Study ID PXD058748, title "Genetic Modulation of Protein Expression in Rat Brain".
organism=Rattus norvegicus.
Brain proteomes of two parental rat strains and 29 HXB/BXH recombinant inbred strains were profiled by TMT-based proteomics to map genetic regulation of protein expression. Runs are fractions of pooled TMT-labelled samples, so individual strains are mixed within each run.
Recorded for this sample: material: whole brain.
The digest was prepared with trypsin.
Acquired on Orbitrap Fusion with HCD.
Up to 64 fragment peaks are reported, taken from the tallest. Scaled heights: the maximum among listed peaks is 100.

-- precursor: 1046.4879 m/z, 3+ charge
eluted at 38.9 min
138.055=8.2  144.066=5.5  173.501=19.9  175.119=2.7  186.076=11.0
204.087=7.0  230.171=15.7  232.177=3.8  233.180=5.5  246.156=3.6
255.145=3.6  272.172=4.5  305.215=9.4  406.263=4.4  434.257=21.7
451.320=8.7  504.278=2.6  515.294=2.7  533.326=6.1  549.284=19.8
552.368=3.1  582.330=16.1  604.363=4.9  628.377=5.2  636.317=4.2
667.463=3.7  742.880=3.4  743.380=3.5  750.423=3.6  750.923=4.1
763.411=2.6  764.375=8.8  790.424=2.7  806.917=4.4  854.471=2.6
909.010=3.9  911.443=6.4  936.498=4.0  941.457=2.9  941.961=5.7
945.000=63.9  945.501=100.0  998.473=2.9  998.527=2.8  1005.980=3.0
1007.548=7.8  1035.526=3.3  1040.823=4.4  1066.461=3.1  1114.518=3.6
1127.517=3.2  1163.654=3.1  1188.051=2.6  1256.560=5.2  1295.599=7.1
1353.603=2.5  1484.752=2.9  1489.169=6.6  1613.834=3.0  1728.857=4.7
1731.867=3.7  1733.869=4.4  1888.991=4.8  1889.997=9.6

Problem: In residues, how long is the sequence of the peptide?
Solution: Residue count: 22.

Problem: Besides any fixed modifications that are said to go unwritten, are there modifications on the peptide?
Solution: Yes; a TMTpro tag on the N-terminus, carbamidomethylation on C13, carbamidomethylation on C19 and a TMTpro tag on K22.

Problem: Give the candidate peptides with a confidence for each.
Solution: (tmtpro)-EDSQFSEEGASEC(cam)VDRPPC(cam)TTK(tmtpro)
Chance of being right: 0.99

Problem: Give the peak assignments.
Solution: 305.215 -> tag ion | 406.263 -> a1 | 434.257 -> b1 | 451.320 -> y1 | 504.278 -> y6^2 | 549.284 -> b2 | 552.368 -> y2 | 582.330 -> y7^2 | 636.317 -> b3 | 764.375 -> b4 | 911.443 -> b5 | 941.457 -> y14^2 | 941.961 -> y14^2 M+1 | 998.473 -> b6 | 1005.980 -> y15^2 | 1007.548 -> y6 | 1040.823 -> precursor-NH3^3 | 1127.517 -> b7 | 1163.654 -> y7 | 1256.560 -> b8

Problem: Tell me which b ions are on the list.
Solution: b1, b2, b3, b4, b5, b6, b7 and b8.

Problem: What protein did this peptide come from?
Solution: Similar to RIKEN cDNA 9330182L06 (Predicted), isoform CRA_a (Elapor2, A6K224), residues 327 to 348 (other genes whose proteins hold it: 1).

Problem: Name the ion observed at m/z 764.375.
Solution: That's b4 at m/z 764.375, in other words the first 4 residues (EDSQ), charge 1+.